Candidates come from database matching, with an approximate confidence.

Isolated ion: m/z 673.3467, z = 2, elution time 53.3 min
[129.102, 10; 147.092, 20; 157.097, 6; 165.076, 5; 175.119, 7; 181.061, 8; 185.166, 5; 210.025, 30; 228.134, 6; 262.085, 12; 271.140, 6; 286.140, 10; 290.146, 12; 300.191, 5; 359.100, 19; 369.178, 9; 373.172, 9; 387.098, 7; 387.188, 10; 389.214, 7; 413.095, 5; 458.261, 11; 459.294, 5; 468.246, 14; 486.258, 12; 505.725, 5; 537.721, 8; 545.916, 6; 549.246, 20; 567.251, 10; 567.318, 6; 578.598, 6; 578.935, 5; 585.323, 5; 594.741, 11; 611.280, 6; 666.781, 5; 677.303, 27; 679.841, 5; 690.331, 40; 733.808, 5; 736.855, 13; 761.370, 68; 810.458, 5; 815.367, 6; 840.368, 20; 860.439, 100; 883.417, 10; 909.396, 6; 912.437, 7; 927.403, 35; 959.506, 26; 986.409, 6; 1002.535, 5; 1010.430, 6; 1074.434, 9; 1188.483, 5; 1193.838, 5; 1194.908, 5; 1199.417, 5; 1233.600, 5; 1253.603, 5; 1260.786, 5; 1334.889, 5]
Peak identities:
175.119 → y1 +R
690.331 → y6
761.370 → y7 +A
860.439 → y8 +V
959.506 → y9 +V
286.140 → b3 +LGD
387.188 → b4 +T
486.258 → b5 +V
585.323 → b6 +V
369.178 → b4-H2O
468.246 → b5-H2O
567.318 → b6-H2O
458.261 → a5
228.134 → int. VAG
300.191 → int. TVV
373.172 → int. GDTV
Suggested sequence: LGDTVVAGNTWGR
Posterior probability: 99%
Chemical formula: C58H92N18O19
Share of listed intensity explained: 43%
Backbone bonds with an ion: 6 of 12
From protein: Translation initiation factor IF-2 (infB, Q3ZXU3)
Location: 305-317
Taxon: Dehalococcoides mccartyi
Order taken from the database: L1-D3, G8-G12

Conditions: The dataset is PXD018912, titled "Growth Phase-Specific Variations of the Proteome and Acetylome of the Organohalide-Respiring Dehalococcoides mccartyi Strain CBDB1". Origin (species): Dehalococcoides mccartyi CBDB1. The sample: strain: CBDB1; material: cells; medium: carbonate-buffered synthetic medium with acetate, hydrogen and 1,2,3-trichlorobenzene. Protease used: trypsin.